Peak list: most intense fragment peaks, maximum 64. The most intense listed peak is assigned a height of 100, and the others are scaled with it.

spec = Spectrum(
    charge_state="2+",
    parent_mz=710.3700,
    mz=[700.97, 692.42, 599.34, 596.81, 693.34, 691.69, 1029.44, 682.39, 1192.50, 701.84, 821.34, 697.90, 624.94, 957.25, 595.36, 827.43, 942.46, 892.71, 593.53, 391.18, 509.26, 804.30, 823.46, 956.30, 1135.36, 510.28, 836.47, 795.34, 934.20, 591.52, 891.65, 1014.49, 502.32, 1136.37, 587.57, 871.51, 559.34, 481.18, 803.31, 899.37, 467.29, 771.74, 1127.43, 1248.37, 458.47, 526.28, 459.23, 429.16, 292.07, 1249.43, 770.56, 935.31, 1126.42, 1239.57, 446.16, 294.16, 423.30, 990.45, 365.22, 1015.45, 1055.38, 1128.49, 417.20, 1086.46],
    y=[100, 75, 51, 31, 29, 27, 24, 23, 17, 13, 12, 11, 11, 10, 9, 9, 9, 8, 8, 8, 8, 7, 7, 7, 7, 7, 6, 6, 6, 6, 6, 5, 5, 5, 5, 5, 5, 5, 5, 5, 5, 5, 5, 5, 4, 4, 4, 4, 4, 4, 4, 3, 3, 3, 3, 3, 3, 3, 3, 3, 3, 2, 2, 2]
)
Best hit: NLYSDDIPHALR(+6)
Confidence in the match: 0.99
Also possible: none
Molecular formula: C56[13C]6H96N18O20
Monoisotopic mass: 1418.7250 Da
Precursor error: +0.3 ppm
Explained intensity: 42%
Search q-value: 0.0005
Protein match: Eukaryotic translation initiation factor 3 subunit E (EIF3E, P60228)
Taxon: Homo sapiens
Precursor neutral mass: 1418.725 Da
Residues the ladder does not order: N1-L2, D6-I7
Identified fragments:
294.16	y2
365.22	y3
391.18	b3
502.32	y4
596.81	y10(2+)
599.34	y5
700.97	precursor-H2O(2+)
803.31	b7-H2O
804.30	b7-NH3
821.34	b7
827.43	y7
942.46	y8
1029.44	y9
1055.38	b9
1126.42	b10
1192.50	y10
1239.57	b11

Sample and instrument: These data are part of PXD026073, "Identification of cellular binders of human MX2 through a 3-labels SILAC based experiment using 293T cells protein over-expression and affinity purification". The analysed material came from Homo sapiens. Protease for the digest: trypsin. Analysis was carried out on LTQ Orbitrap Velos. Fragment tolerance: 0.5 m/z.